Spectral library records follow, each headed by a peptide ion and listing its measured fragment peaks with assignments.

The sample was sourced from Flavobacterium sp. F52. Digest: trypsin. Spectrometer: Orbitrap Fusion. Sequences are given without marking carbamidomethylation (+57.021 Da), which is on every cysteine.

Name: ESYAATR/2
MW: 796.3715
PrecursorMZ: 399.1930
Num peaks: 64
259.140 7 y2-NH3
272.172 3
276.168 10 y2
299.693 5
316.129 4
325.135 3
330.173 3 y3-NH3
337.148 4
339.189 3
339.706 3
344.124 4
347.203 56 y3
348.218 51
355.162 7
356.539 4
362.134 4 b3-H2O
381.869 3
385.210 3
387.543 6
387.870 4
393.217 4
393.548 7
393.879 6
394.217 5
403.733 14
412.740 31
413.204 10
417.733 3
418.239 100 y4
433.174 3 b4-H2O
437.209 3
438.198 4
456.206 4
461.729 4
466.195 5
468.267 30
476.784 23
483.216 7
485.292 3
486.291 4
517.289 4
525.791 5
526.285 3
533.810 6
534.250 9
534.301 11
537.301 3
539.293 8
539.323 8
543.269 6
575.276 6
581.301 60 y5
581.349 12
583.316 10
598.376 11
616.342 4
633.314 3
650.334 4
653.409 5
668.333 27 y6
678.404 14
679.301 3
695.427 26
728.355 3
Estimated confidence: 99%

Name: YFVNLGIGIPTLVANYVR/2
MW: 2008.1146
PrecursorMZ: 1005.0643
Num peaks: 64
283.148 6 a2
284.146 6
311.140 5 b2
327.204 6 internal VNL
398.237 5 internal NLGI
474.272 10 internal FVNL
475.268 8
496.263 7
497.303 8
512.213 7
524.248 24 b4
529.241 19
531.268 6
551.296 7 y4
568.345 10
583.407 6
586.307 8
592.314 6
593.319 6
609.338 24 a5
614.339 10
620.323 7
622.328 25 y5
637.332 35 b5
642.326 26
644.373 7
667.412 8
667.429 7
677.329 7 b6-NH3
694.354 20 b6
695.349 7
708.367 6
721.401 11 y6
741.397 36
762.414 8
768.410 6
779.444 11 a7
790.409 28 b7-NH3
797.403 6
800.467 8 y15^2
801.461 8
807.434 22 b7
808.444 23
840.464 18
847.436 12 b8-NH3
850.504 7
852.524 13
856.422 5
864.458 22 b8
893.961 7
960.514 14
960.521 13 b9-NH3
977.543 26 b9
996.561 20 precursor-NH3^2
997.047 10
999.039 6
999.500 10
1007.514 15
1032.582 100 y9
1158.673 7
1202.688 16 y11
1203.693 17 y11 isotope
1270.714 6 b12-H2O
1372.792 9 y13
Estimated confidence: 99%

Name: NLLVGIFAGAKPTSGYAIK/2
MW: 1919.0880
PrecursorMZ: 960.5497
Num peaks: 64
228.135 29 b2
285.154 14
313.222 15 a3
341.218 88 b3
355.279 17
384.221 19
389.255 11
438.815 11
440.284 32 b4
441.306 10
452.282 11
459.219 10
486.264 12
489.287 10
497.306 100 b5
551.317 21 y5
551.363 13
555.207 11
559.299 13
578.257 12
582.315 12 y12^2
582.398 21 a6
583.389 13
593.371 35 b6-NH3
597.319 12
610.387 89 b6
611.340 10
611.403 21
634.336 16
638.357 20 y6
712.898 18
740.443 19 b7-NH3
740.909 53 y15^2
741.409 55 y15^2 isotope
744.429 11
757.461 17 b7
759.502 15
774.911 11
777.425 13
790.441 56 y16^2
792.455 18
811.468 16 b8-NH3
828.493 38 b8
831.454 19
836.447 99 y8
846.090 10
846.987 22 y17^2
847.489 77
854.507 11
904.440 11
905.029 12
951.544 23 precursor-H2O^2
962.371 15
963.532 15
965.541 25
1035.585 24 y10
1084.636 10 b11
1092.602 40 y11
1150.584 14
1163.637 48 y12
1310.711 42 y13
1313.714 16
1480.808 14 y15
1481.823 19 y15 isotope
Estimated confidence: 99%

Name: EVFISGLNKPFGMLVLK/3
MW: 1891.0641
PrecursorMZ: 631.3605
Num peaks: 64
201.125 8 a2
226.121 3
229.115 4 b2
233.171 6
348.188 5 a3
358.176 10 b3-H2O
372.191 4
376.186 10 b3
377.194 3
431.194 3
443.264 14
453.275 3
454.270 3
458.257 6
475.251 3
483.262 5
489.912 3
496.206 3
500.281 3
509.286 4
523.275 5
529.793 3
546.293 3
550.319 3
553.298 3
559.302 3
573.831 6 y10^2
580.320 3
583.298 3
588.634 4
593.967 4
615.349 3
619.684 3
635.429 3
639.358 3
645.342 9 b12^2
653.853 3
658.890 19 y12^2
659.389 21 y12^2 isotope
660.404 14 y6
663.834 3
675.325 4
693.898 7 y13-NH3^2
702.405 100 y13^2
702.808 4
725.363 3
733.094 4
733.849 4
752.461 3
758.428 7
758.946 41 y14^2
791.383 3
804.422 3
807.472 3 y7
808.481 4
820.398 5
823.473 3 y15-H2O^2
832.480 55 y15^2
832.983 62 y15^2 isotope
842.395 3
882.013 3 y16^2
904.529 43 y8
1045.537 3
1144.613 3
Estimated confidence: 99%